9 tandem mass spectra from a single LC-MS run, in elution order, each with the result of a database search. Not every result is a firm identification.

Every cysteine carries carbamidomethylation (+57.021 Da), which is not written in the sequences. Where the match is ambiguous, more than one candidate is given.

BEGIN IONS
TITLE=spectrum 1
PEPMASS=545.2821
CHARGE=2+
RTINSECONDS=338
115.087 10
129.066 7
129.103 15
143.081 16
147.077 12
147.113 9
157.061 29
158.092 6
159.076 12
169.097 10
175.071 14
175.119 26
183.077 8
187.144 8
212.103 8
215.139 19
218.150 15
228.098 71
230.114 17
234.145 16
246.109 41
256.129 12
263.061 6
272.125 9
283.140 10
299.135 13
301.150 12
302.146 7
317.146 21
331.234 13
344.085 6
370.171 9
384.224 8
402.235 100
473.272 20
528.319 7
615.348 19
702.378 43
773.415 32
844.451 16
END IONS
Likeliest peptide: ENAAAAAAAEAK as its M+2 isotope [leaning, 65%]; else GGEAASETLPR as its M+2 isotope [doubtful, 5%]
Annotation for the first candidate:
147.11 y1
218.15 y2
702.38 y8
773.42 y9
844.45 y10
129.10 y1-H2O

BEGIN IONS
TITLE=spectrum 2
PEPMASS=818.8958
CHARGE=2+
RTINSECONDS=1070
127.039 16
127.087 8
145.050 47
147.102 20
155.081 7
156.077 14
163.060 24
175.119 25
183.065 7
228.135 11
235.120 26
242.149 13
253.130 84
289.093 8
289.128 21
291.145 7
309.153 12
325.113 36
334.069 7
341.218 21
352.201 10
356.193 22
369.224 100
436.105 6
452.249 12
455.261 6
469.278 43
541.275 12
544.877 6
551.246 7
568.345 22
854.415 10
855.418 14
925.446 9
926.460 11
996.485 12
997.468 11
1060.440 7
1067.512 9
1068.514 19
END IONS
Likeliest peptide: GPSGGGGVAAAGGAAGGDPPR as its M+1 isotope [fairly confident, 90%]
Annotation:
175.12 y1
369.22 y3
541.28 y5
854.42 y10
925.45 y11
996.49 y12
1067.51 y13
155.08 b2
352.20 y3-NH3
127.09 a2
228.14 int GVA
242.15 int VAA
855.42 y10 isotope
1068.51 y13 isotope

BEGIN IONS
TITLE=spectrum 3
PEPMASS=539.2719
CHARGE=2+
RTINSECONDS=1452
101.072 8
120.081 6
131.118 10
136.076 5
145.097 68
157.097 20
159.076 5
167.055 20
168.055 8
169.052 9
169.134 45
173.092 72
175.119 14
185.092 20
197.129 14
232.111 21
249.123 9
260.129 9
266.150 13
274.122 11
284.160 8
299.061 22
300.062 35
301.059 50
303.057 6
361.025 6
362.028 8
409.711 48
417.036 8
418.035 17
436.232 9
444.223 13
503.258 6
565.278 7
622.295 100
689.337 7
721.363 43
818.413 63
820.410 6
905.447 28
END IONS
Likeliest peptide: TASPVGENFR [confident, 99%]
Annotation:
175.12 y1
436.23 y3
565.28 y4
622.30 y5
721.36 y6
818.41 y7
409.71 y7++
905.45 y8
173.09 b2
444.22 y8-H2O++
145.10 a2
157.10 int VG
159.08 int AS
169.13 int PV-CO
185.09 int SP
197.13 int PV
266.15 int SPV-H2O
284.16 int SPV
120.08 imm. F

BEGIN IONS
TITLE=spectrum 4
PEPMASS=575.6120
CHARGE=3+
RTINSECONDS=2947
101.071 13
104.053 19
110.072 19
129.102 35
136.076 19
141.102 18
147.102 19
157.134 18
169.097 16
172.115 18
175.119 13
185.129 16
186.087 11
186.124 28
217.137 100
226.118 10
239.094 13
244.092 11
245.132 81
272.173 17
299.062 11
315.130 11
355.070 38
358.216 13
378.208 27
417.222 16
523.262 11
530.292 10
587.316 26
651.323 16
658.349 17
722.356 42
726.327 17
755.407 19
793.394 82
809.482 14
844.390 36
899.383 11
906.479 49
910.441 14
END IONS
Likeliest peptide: SAMHMNLGGAPAGPAGTGK [fairly confident, 90%]
Annotation:
530.29 y6
587.32 y7
658.35 y8
755.41 y9
378.21 y9++
899.38 b9
129.10 y1-H2O
186.12 y2-H2O
104.05 imm. M
110.07 imm. H

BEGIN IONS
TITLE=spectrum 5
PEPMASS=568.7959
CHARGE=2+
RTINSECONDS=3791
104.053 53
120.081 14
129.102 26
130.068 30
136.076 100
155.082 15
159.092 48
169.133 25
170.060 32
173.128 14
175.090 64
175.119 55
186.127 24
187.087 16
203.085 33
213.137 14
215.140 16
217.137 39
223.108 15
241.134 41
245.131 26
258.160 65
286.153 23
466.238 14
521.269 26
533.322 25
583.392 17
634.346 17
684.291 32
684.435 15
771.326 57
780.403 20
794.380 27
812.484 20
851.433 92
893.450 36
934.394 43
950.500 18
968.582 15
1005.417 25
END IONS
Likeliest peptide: WVASNLYAGR [confident, 99%]
Annotation:
175.12 y1
466.24 y4
780.40 y7
851.43 y8
950.50 y9
286.15 b2
258.16 a2
136.08 imm. Y
159.09 imm. W

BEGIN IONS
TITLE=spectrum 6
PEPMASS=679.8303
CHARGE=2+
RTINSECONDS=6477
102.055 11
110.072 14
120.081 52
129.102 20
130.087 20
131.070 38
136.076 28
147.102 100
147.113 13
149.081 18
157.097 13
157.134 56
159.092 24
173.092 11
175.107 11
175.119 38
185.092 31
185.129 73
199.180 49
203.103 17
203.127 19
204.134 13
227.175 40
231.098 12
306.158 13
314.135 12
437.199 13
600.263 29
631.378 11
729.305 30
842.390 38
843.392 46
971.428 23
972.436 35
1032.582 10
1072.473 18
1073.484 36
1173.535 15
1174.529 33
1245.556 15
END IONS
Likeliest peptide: LATTELEYMMR as its M+1 isotope [confident, 99%]
Annotation:
175.12 y1
306.16 y2
437.20 y3
600.26 y4
729.31 y5
842.39 y6
971.43 y7
1072.47 y8
1173.54 y9
185.13 b2
157.13 a2
102.06 imm. E
136.08 imm. Y
843.39 y6 isotope
972.44 y7 isotope
1073.48 y8 isotope
1174.53 y9 isotope

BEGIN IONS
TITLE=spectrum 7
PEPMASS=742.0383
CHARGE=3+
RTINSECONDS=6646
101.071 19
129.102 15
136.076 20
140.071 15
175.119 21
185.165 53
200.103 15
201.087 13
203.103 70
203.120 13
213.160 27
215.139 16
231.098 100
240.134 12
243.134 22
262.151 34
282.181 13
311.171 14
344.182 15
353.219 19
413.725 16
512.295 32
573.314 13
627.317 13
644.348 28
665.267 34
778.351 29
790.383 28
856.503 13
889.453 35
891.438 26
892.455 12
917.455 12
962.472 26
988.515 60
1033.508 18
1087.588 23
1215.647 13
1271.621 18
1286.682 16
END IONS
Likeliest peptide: TELETAEYAQVVVYDHVTR as its M+1 isotope [confident, 99%]
Annotation:
175.12 y1
512.30 y4
627.32 y5
790.38 y6
889.45 y7
988.52 y8
1087.59 y9
1215.65 y10
1286.68 y11
231.10 b2
344.18 b3
203.10 a2
200.10 int AQ
201.09 int AE
215.14 int EL-CO
243.13 int EL
101.07 imm. Q
136.08 imm. Y

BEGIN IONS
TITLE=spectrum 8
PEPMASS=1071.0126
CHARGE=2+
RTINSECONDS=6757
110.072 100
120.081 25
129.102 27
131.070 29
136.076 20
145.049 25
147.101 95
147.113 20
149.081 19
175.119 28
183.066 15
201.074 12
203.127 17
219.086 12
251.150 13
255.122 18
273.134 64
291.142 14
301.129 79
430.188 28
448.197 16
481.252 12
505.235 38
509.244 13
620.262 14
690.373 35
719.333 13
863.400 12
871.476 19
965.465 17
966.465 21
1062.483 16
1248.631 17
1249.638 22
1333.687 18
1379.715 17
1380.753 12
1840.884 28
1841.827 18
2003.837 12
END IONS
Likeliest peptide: HYFNNTDGLIFVVDSQDR as its M+1 isotope [fairly confident, 90%]
Annotation:
175.12 y1
505.24 y4
620.26 y5
719.33 y6
965.47 y8
301.13 b2
448.20 b3
430.19 b3-H2O
273.13 a2
110.07 imm. H
120.08 imm. F
136.08 imm. Y
966.47 y8 isotope

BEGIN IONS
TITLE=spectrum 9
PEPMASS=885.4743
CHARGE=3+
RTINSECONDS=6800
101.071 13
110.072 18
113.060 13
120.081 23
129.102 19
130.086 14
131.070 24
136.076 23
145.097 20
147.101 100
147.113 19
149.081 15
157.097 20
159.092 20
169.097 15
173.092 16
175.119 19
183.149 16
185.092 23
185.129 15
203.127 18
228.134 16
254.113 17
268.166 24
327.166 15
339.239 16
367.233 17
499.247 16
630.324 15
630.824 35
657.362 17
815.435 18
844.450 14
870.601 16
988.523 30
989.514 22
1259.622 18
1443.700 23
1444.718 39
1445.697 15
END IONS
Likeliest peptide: TASGTVVQVPLGVPSPSSPQAQAQAFK as its M+2 isotope [tentative, 55%]
Annotation:
147.11 y1
988.52 y9
1259.62 y12
630.32 y12++
173.09 b2
129.10 y1-H2O
130.09 y1-NH3
499.25 b6-H2O
145.10 a2
268.17 int PLG
367.23 int VPLG
101.07 imm. Q
120.08 imm. F
630.82 y12++ isotope

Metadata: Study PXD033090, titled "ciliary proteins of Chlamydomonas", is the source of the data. Origin (species): Chlamydomonas reinhardtii. Conditions of this sample: strain: 21gr (CC-1690, mt+); genotype: wild type; material: cilia. The protease here was trypsin. Recorded with HCD fragmentation (instrument: Q Exactive HF).